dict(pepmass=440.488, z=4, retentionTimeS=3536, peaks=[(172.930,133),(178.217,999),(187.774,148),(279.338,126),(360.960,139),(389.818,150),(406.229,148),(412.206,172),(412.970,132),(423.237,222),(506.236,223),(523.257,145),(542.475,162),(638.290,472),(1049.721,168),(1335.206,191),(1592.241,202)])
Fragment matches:
- 523.26: y4
- 638.29: y5
- 506.24: y7^2+
Candidates, best first:
- LLHGTLIMK[GG]DSNFR: 60%
- other: 40%

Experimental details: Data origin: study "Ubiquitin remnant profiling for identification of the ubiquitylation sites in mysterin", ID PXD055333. The sample is from Homo sapiens. Sample details: strain: HEK293T; material: cells; genotype: mysterin RING finger and ATPase mutant (H4014N/K2426A/K2775A) overexpression; extract: K-ε-GG ubiquitin remnant peptide enrichment. The peptides come from proteins digested with trypsin. Data were collected with HCD fragmentation on Orbitrap Fusion Lumos.